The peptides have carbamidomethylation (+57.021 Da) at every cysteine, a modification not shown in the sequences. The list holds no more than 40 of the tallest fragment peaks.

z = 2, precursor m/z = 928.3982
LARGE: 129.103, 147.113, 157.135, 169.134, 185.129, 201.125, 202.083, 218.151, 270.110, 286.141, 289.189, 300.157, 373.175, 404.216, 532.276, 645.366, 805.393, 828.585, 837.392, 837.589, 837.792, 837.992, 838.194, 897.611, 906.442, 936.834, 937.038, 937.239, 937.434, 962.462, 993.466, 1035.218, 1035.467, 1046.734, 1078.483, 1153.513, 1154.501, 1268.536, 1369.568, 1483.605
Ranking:
1) GDISNTDCSTCIQDAAK, near certain
PTMs: only the fixed ones | Theoretical neutral mass: 1854.7724 Da | Mass error: +5.1 ppm | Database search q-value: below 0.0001 | Neutral mass: 1854.782 Da | Residues whose order the peaks leave open: G1-I3
Peak assignments:
147.11 → y1
218.15 → y2
289.19 → y3
404.22 → y4
532.28 → y5
645.37 → y6
805.39 → y7
906.44 → y8
993.47 → y9
1153.51 → y10
1268.54 → y11
1369.57 → y12
1483.61 → y13
286.14 → b3
373.18 → b4
129.10 → y1-H2O
201.13 → y2-NH3

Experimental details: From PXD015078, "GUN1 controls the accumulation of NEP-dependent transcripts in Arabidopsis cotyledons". Sample species: Arabidopsis thaliana. Sample details: strain: Col-0; genotype: wild type; material: seedlings (cotyledons); treatment: lincomycin; time: 6 days after sowing; extract: soluble protein fraction. Digestion enzyme: trypsin. Acquired on Q Exactive.